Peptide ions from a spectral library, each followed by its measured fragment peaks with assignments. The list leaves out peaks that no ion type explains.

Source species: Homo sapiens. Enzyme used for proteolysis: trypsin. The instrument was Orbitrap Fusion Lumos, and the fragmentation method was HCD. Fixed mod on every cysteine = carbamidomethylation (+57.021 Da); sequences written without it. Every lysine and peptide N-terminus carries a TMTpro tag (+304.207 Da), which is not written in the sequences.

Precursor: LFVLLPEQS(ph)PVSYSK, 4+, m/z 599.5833
120.081|109 = imm. F
136.076|342 = imm. Y
199.107|111 = internal-PE-CO
223.107|268 = internal-SY-CO
227.103|116 = internal-PE
251.102|42 = internal-SY
269.680|40 = y2(2+)
305.214|170 = cleaved tag
355.161|108 = internal-PEQ
390.304|72 = a1
418.298|343 = b1
451.320|407 = y1
537.372|56 = a2
538.352|569 = y2
565.367|682 = b2
636.440|113 = a3
664.435|999 = b3
701.415|198 = y3
749.526|40 = a4
777.519|651 = b4
788.447|308 = y4
887.516|41 = y5
890.603|100 = b5
984.567|56 = y6
Confidence: 0.99

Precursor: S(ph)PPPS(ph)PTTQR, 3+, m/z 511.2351
158.092|43 = y1-NH3
175.119|204 = y1
286.151|35 = y2-NH3
303.178|33 = y2
305.214|424 = cleaved tag
336.177|71 = y6-H3PO4(2+)
387.199|48 = y3-NH3
404.225|80 = y3
471.289|116 = b2-H3PO4
472.213|33 = b1
505.273|87 = y4
602.325|244 = y5
671.347|113 = y6-H3PO4
768.399|999 = y7-H3PO4
865.451|76 = y8-H3PO4
Confidence: 0.99

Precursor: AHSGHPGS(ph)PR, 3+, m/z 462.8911
110.071|981 = imm. H
112.087|107 = imm. R-NH3
158.092|85 = y1-NH3
175.119|482 = y1
255.145|119 = y2-NH3
257.159|109 = b2(2+)
272.172|844 = y2
282.120|65 = internal-HSG
291.670|95 = b3-H2O(2+)
300.675|72 = b3(2+)
305.214|194 = cleaved tag
320.180|76 = b4-H2O(2+)
329.185|67 = b4(2+)
341.193|103 = y3-H3PO4
348.257|140 = a1
376.251|563 = b1
397.715|77 = b5(2+)
398.215|180 = y4-H3PO4
485.315|107 = a2
495.267|999 = y5-H3PO4
509.263|67 = b8-H3PO4(2+)
513.310|243 = b2
572.347|76 = a3
600.342|178 = b3
639.353|92 = b4-H2O
657.363|286 = b4
689.347|113 = y7-H3PO4
776.379|139 = y8-H3PO4
Confidence: 0.99

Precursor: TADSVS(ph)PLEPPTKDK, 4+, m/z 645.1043
183.149|92 = internal-PL-CO
199.108|65 = internal-PT
211.144|64 = internal-PL
305.215|533 = cleaved tag
399.588|152 = y5(3+)
406.262|102 = b1
431.939|468 = y6(3+)
451.320|999 = y1
477.300|65 = b2
499.828|126 = y3(2+)
550.352|110 = y4(2+)
566.347|114 = y2
592.326|479 = b3
598.878|417 = y5(2+)
647.405|905 = y6(2+)
661.349|61 = b4-H2O
679.358|248 = b4
702.921|87 = y7-H2O(2+)
778.426|85 = b5
843.490|87 = internal-PPTKD
847.448|370 = b6-H3PO4
1186.626|97 = b9-H3PO4
Confidence: 0.99